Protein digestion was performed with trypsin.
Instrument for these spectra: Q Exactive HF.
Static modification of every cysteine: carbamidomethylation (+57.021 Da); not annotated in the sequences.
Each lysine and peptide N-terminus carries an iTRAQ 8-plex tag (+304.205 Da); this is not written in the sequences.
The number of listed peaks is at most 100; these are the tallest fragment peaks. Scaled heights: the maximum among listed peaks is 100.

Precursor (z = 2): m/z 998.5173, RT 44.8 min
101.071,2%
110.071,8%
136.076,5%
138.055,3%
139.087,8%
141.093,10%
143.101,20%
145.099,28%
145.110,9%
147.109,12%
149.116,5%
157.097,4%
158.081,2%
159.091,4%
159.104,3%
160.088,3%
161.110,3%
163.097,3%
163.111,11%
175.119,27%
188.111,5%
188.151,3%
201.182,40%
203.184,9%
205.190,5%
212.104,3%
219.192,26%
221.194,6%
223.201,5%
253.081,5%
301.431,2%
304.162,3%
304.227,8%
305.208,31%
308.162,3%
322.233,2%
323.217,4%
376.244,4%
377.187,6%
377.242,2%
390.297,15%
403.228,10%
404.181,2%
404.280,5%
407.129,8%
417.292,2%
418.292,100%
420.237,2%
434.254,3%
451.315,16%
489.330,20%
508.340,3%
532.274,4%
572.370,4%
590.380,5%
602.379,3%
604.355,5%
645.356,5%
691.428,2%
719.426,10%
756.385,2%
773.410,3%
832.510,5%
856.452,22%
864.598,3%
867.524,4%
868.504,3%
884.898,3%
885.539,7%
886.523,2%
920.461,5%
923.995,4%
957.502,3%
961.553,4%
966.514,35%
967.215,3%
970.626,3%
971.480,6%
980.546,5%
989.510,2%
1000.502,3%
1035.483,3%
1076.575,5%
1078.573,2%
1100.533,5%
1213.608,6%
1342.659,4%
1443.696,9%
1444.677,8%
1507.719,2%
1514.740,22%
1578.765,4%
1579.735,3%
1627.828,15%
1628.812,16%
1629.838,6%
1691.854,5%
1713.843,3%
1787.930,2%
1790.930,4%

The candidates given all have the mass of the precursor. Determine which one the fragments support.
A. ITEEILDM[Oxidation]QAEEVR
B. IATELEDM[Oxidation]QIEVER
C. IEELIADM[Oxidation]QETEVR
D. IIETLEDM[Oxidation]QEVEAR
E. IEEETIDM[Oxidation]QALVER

Candidate B, IATELEDM[Oxidation]QIEVER.

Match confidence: confident
Fragment matches: y1 at 175.119; y2 at 304.162; y3 at 403.228; y4 at 532.274; y5 at 645.356; y6 at 773.410; y7 at 920.461; y8 at 1035.483; y12 at 1507.719; b1 at 418.292; b2 at 489.330; b3 at 590.380; b4 at 719.426; b5 at 832.510; b6 at 961.553; b7 at 1076.575; y6-NH3 at 756.385; y7-CH4SO at 856.452; y8-CH4SO at 971.480; y10-CH4SO at 1213.608; y12-CH4SO at 1443.696; y13-CH4SO at 1514.740; b3-H2O at 572.370; a1 at 390.297; a4 at 691.428; precursor-CH4SO++ at 966.514; precursor-H2O++ at 989.510; imm Q at 101.071